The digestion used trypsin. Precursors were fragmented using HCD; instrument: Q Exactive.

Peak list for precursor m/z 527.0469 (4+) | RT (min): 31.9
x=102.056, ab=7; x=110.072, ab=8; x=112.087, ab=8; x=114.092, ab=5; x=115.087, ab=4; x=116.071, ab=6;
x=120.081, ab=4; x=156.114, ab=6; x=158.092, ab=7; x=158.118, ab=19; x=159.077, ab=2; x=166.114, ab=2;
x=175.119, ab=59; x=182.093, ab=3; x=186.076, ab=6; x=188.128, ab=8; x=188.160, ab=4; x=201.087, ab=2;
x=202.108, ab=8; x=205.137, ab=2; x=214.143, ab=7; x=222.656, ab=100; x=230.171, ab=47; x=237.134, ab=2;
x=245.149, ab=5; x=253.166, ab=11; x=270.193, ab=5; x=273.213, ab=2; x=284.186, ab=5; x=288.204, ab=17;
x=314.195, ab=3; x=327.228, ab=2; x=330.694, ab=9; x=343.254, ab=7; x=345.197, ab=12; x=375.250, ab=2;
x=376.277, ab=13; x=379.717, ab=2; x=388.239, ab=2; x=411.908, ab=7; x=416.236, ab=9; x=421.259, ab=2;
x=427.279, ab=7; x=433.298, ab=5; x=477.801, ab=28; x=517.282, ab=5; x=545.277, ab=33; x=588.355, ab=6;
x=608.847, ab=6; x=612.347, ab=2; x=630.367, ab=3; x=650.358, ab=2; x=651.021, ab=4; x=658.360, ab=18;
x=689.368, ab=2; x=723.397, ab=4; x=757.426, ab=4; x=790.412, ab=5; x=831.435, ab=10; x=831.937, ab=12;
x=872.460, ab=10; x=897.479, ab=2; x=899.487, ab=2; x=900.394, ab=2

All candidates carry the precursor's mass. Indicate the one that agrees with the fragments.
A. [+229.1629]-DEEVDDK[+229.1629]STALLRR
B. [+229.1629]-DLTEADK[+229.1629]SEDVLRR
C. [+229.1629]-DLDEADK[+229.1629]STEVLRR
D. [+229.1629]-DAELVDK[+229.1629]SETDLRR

The answer is D. Matched fragment ions of the b and y series: 5 for A, 5 for B, 5 for C and 13 for D.

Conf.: secure
Peaks accounted for: immonium E at 102.056, immonium R-NH3 at 112.087, y1-NH3 at 158.092, y2++ at 166.114, y1 at 175.119, internal-AE at 201.087, y3-NH3++ at 214.143, y3++ at 222.656, tag ion at 230.171, internal-LR at 270.193, y2-NH3 at 314.195, y5++ at 330.694, b1 at 345.197, a2 at 388.239, y8+++ at 411.908, b2 at 416.236, y3-NH3 at 427.279, a3 at 517.282, b3 at 545.277, y8-NH3++ at 608.847, a4 at 630.367, b8-NH3++ at 650.358, b4 at 658.360, internal-DK[+229.1629]SE at 689.368, b9++ at 723.397, b5 at 757.426, b11++ at 831.435, b11++ isotope at 831.937, b6 at 872.460